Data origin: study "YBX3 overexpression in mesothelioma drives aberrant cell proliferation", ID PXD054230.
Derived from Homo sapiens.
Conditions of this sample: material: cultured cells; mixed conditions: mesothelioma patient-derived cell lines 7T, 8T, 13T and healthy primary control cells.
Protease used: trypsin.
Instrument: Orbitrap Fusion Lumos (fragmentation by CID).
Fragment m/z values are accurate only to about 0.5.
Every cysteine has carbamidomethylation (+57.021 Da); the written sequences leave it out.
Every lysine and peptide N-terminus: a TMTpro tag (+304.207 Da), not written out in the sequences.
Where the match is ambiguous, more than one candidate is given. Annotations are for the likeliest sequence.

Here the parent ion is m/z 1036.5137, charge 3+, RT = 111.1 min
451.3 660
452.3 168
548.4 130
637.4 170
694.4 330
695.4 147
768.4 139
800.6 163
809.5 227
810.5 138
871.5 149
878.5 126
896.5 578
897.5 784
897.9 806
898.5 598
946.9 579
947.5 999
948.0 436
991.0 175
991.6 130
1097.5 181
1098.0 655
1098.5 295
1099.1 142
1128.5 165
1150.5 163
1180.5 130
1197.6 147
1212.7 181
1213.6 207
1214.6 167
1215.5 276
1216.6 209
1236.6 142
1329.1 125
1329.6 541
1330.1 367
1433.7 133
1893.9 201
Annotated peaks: 947.5 [b13^2+], 897.9 [b12^2+], 451.3 [y1], 896.5 [y5], 1329.6 [b20^2+], 694.4 [y3], 1215.5 [y8], 809.5 [y4], 1216.6 [y8 isotope], 1097.5 [b16-H2O^2+], 991.0 [b14^2+], 637.4 [y2], 452.3 [y1 isotope], 1128.5 [y7], 1150.5 [b17^2+], 1197.6 [y8-H2O], 695.4 [y3 isotope], 810.5 [y4 isotope], 1433.7 [b9], 878.5 [y5-H2O]
Peptide: VLQCQEEELTQMVSTMSDGWK
Chance of being right: 0.90
Theoretical neutral mass: 3106.5270 Da | Share of listed intensity explained: 53% | Cleavages seen: 9 of 20 | Neutral mass: 3106.519 Da